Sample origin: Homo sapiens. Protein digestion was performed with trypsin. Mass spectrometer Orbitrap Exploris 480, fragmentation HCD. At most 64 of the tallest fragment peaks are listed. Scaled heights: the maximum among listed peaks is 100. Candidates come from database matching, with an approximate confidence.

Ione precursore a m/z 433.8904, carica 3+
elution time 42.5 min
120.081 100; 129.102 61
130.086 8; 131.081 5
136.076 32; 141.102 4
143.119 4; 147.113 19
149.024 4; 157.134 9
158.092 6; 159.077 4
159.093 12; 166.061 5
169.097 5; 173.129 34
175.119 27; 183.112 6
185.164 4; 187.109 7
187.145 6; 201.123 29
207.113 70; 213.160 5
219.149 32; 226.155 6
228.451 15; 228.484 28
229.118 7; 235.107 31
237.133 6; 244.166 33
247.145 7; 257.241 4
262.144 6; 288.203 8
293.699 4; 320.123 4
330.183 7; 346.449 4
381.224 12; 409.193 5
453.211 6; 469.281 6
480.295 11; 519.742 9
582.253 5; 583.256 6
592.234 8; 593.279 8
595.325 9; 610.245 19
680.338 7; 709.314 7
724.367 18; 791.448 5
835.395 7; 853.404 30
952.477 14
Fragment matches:
- 120.081: F immonium
- 129.102: y1-H2O
- 130.086: y1-NH3
- 147.113: y1
- 173.129: a2
- 183.112: b2-H2O
- 201.123: b2
- 207.113: int(SF-CO)
- 219.149: int(FV-CO)
- 226.155: y2-H2O
- 229.118: int(VE)
- 235.107: int(SF)
- 237.133: int(VH)
- 244.166: y2
- 247.145: int(FV)
- 330.183: b3-H2O
- 381.224: y3
- 480.295: y4
- 519.742: b9-H2O²⁺
- 595.325: y5
- 724.367: y6
- 835.395: y7-H2O
- 853.404: y7
- 952.477: y8
Sequence: ISFVEEDVHPK
Conf.: 0.99
Runners-up: -
Modifications: none; Formula: C59H90N14O19; Matched intensity: 66%; Cleavages seen: 9 of 10; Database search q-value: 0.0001; Taxon: Homo sapiens; Measured neutral mass: 1298.649 Da; Order not shown by the fragments: I1-S2